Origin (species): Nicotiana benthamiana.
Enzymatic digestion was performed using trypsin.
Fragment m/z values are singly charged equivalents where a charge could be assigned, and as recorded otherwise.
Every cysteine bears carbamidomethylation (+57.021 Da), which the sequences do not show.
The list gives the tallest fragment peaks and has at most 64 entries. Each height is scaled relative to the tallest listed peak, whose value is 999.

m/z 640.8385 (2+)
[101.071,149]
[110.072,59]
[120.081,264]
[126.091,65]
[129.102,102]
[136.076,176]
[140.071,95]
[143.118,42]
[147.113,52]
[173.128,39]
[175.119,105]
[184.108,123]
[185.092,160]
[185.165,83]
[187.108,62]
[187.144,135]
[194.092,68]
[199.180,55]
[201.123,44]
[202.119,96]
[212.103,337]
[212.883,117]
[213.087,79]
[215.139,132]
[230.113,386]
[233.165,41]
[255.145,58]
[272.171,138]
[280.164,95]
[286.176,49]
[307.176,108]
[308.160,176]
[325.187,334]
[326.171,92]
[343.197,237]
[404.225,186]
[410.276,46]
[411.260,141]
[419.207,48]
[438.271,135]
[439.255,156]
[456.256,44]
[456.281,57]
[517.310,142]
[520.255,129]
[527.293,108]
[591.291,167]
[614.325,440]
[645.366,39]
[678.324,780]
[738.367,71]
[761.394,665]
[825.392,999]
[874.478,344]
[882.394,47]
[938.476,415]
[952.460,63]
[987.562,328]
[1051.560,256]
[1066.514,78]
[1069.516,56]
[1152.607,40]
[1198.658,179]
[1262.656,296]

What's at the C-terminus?
Arginine, R.

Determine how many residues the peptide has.
Residues: 11.

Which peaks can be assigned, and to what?
y1 175.119; y2 272.171; y3 419.207; y4 520.255; y5 591.291; y6 678.324; y7 825.392; y8 938.476; y9 1051.560; y10 1152.607; b2 230.113; b3 343.197; b4 456.281; y2-NH3 255.145; y4-CH4SO 456.256; y5-CH4SO 527.293; y6-CH4SO 614.325; y7-CH4SO 761.394; y8-CH4SO 874.478; y9-CH4SO 987.562; b2-H2O 212.103; b2-NH3 213.087; b3-H2O 325.187; b3-NH3 326.171; b4-H2O 438.271; b4-NH3 439.255; a1 101.071; a2 202.119; TL-CO internal 187.144; TL internal 215.139; immonium F 120.081

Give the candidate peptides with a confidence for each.
QTLLFSATM[Oxidation]PR, 0.99

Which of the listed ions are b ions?
b2, b3 and b4.

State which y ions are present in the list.
y1, y2, y3, y4, y5, y6, y7, y8, y9 and y10.

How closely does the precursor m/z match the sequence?
The error is +2.3 ppm, given a calculated m/z of 640.8370.

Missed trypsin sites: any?
None.